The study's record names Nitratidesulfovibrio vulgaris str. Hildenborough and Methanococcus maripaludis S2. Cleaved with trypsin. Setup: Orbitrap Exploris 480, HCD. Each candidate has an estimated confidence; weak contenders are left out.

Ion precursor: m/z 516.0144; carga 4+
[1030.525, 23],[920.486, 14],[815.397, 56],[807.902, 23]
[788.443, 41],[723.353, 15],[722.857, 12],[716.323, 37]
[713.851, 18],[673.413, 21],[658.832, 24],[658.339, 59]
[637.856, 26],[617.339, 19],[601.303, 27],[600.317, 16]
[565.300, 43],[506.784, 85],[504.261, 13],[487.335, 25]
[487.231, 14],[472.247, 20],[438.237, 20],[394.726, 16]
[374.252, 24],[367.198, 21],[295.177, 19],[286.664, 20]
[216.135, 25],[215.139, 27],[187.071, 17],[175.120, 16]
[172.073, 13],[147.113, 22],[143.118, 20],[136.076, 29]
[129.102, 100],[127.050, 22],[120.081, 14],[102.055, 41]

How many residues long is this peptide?
Its length is 19 residues.

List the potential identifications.
GNFKGIEGEVSKVDYAGYK, probability 99%

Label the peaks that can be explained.
  102.055 immonium E
  120.081 immonium F
  129.102 y1-H2O
  136.076 immonium Y
  147.113 y1
  172.073 b2
  187.071 int EG
  216.135 int SK
  367.198 y3
  438.237 y4
  472.247 y8 2+
  487.231 b5-NH3
  504.261 b5
  565.300 y10 2+
  600.317 b6-NH3
  601.303 y5
  617.339 b6
  658.339 y12 2+
  713.851 y13-H2O 2+
  716.323 y6
  722.857 y13 2+
  723.353 y13 2+ M+1
  807.902 y15 2+
  815.397 y7
  1030.525 y9
Probably mixed in: ELDWLAKR/2 at m/z 515.79, with y1 175.120, y3 374.252, y4 487.335, y5 673.413, y6 788.443